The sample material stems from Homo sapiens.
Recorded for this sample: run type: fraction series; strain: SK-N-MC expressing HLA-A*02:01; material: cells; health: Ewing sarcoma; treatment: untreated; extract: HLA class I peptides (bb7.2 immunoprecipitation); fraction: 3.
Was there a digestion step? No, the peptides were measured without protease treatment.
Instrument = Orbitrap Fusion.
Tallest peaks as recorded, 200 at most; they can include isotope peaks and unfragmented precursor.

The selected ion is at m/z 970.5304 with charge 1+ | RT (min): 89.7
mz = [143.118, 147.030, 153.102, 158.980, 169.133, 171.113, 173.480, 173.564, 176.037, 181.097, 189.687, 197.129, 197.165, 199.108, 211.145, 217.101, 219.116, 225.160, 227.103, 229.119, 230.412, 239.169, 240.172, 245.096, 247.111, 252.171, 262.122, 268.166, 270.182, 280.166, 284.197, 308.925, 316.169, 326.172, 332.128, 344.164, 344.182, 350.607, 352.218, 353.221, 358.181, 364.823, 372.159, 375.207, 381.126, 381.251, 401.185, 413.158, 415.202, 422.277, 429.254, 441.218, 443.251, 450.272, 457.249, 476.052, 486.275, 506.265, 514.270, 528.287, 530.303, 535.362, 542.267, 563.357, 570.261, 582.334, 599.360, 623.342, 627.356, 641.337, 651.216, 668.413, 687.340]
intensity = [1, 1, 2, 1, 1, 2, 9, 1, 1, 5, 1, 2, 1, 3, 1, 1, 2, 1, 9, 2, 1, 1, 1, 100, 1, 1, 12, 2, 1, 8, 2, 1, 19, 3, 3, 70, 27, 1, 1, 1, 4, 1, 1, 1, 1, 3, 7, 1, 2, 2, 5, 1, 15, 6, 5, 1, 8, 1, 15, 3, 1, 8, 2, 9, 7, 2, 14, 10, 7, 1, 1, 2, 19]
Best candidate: GILPM(ox)VPEV (confident, 99%)
Modifications: oxidation on M5
Chemical formula: C44H75N9O13S
Precursor mass error: +2.7 ppm
Share of listed intensity explained: 25%
Bond coverage: 5 of 8
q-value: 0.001
Neutral mass: 969.523 Da
Identified fragments:
ion	m/z
y3	344.182
y4	443.251
y6	687.340
b2	171.113
b3	284.197
b4	381.251
b5	528.287
b6	627.356
y2-H2O	229.119
y3-H2O	326.172
y6-CH4SO	623.342
b6-CH4SO	563.357
a2	143.118
a6	599.360